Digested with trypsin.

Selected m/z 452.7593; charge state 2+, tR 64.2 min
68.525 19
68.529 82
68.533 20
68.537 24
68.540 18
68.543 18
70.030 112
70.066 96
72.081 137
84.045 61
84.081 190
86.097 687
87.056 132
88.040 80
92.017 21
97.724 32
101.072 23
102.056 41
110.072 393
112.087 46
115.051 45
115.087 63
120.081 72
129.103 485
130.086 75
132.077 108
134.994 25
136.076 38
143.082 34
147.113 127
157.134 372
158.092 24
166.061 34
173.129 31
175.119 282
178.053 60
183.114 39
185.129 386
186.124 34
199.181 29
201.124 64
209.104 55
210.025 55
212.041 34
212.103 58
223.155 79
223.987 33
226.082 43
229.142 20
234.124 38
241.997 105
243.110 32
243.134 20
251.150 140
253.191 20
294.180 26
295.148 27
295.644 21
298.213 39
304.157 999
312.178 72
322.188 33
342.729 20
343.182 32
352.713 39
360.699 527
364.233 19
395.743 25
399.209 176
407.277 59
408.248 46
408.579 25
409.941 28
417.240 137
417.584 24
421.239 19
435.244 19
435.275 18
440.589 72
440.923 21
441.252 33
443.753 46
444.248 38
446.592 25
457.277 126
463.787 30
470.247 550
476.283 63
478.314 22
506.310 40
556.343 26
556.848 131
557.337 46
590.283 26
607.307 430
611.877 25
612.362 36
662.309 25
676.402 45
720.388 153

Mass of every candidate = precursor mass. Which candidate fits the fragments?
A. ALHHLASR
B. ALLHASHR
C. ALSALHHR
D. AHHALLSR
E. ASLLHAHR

B fits best. Count of matched b and y ions: 6 for A, 13 for B, 6 for C, 4 for D and 3 for E.

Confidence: 0.99
Marked peaks: 86.097 L/I immonium, 110.072 H immonium, 112.087 R-NH3 immonium, 157.134 a2, 158.092 y1-NH3, 175.119 y1, 185.129 b2, 209.104 internal-HA, 223.155 internal-LH-CO, 251.150 internal-LH, 295.644 y5-NH3++, 298.213 b3, 304.157 y5++, 312.178 y2, 322.188 internal-LHA, 360.699 y6++, 364.233 internal-LLH, 399.209 y3, 407.277 a4, 417.240 y7++, 435.275 b4, 443.753 precursor-H2O++, 444.248 precursor-NH3++, 470.247 y4, 478.314 a5, 506.310 b5, 590.283 y5-NH3, 607.307 y5, 720.388 y6